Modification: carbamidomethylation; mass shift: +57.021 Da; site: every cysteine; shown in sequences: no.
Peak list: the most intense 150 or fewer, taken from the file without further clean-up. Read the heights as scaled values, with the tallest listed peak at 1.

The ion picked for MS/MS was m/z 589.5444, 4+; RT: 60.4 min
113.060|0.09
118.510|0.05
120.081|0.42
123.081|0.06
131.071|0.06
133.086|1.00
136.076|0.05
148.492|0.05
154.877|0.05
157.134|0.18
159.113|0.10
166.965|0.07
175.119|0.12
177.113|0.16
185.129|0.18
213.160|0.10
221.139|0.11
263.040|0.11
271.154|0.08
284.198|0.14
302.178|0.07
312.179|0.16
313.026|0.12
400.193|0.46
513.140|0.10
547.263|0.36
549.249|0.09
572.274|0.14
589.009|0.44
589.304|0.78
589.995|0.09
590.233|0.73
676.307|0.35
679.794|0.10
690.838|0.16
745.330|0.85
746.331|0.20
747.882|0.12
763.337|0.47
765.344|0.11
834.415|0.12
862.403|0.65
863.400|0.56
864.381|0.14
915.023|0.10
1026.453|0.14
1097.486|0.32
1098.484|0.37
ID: RNEFESVLALVAYYQMEHR (confidence 0.99)
Modifications: none
Calculated monoisotopic mass: 2354.1478 Da
Precursor mass error: +0.3 ppm
Neutral mass: 2354.148 Da
Order not shown by the fragments: R1-N2, A9-V11, Y13-E17
Fragment annotation:
175.119 → y1 +R
312.179 → y2 +H
1026.453 → y7
1097.486 → y8 +A
549.249 → y8^2+
690.838 → y11^2+ +ALV
271.154 → b2 +RN
400.193 → b3 +E
547.263 → b4 +F
676.307 → b5 +E
763.337 → b6 +S
862.403 → b7 +V
745.330 → b6-H2O
834.415 → a7
157.134 → internal LA-CO
185.129 → internal LA
213.160 → internal VL
284.198 → internal VLA
120.081 → Imm-F
136.076 → Imm-Y
746.331 → b6-H2O 13C
863.400 → b7 13C
1098.484 → y8 13C

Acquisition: This one is from Homo sapiens. Enzyme used for proteolysis: trypsin. Precursor fragmentation: HCD.